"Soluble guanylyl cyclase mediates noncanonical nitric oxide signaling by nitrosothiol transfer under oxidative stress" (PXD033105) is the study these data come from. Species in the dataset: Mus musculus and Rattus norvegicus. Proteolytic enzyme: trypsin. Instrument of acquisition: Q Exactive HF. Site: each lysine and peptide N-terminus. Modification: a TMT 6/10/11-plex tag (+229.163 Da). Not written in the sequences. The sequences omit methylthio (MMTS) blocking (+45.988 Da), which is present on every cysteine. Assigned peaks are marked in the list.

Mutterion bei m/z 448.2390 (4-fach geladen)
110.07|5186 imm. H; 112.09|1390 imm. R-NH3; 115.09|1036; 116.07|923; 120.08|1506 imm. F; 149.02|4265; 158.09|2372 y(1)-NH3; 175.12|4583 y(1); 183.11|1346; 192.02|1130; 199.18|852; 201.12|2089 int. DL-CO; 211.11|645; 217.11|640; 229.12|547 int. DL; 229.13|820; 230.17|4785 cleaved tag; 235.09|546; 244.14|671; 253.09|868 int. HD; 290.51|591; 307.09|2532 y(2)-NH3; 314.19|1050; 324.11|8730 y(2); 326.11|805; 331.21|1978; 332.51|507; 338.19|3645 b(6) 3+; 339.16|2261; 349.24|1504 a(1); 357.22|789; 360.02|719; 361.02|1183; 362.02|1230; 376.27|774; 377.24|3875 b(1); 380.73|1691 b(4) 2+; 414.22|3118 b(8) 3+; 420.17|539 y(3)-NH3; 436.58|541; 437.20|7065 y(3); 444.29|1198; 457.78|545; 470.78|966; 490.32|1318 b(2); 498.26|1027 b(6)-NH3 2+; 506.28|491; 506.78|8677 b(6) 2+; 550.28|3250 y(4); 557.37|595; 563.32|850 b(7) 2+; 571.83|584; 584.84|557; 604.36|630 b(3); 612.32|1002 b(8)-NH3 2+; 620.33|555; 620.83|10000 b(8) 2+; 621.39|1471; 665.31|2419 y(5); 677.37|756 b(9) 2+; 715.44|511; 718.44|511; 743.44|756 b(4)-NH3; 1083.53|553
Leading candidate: FLNRHDLDLICR
ID confidence: 99%
Calculated mass: 1788.9330 Da
Precursor mass error: -3.4 ppm
Matched intensity: 72%
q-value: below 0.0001
Precursor neutral mass: 1788.927 Da